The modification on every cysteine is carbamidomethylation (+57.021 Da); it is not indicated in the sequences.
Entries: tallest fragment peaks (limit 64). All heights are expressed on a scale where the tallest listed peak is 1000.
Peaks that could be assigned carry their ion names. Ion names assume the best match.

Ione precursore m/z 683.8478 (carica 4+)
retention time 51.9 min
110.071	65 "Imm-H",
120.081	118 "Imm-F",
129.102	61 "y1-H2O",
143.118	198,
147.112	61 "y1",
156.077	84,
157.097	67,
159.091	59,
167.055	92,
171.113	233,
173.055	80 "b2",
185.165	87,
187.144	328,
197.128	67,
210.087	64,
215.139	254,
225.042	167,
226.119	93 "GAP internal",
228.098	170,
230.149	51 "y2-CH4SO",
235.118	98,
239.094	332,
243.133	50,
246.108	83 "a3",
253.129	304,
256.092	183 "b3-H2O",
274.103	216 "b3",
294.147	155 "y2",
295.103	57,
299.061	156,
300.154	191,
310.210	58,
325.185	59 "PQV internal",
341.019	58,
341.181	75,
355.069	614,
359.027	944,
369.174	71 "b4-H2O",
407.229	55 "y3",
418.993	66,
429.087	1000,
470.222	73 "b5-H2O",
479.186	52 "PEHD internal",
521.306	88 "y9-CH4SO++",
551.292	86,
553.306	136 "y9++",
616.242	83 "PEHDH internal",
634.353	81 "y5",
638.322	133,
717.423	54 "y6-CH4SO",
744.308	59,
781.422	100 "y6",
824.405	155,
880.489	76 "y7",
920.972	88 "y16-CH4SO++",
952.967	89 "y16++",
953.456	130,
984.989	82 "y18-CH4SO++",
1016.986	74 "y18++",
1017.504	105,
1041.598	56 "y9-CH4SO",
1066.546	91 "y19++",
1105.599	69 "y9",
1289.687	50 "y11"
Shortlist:
#1 DGTLTLVGAPEHDHPSPQVFNLIM(+15.99)K (99%)
PTMs: oxidation on M24; Molecular formula: C121H190N32O38S; Precursor mass error: -0.7 ppm; Intensity explained: 29%; Cleavages seen: 13 of 24; Neutral mass: 2731.362 Da; Order not shown by the fragments: D1-G2, L4-L6, G8-A9, P10-H14, P15-S16, P17-Q18, N21-L22

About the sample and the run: The enzyme used for digestion was trypsin. Recorded with HCD fragmentation (instrument: Q Exactive).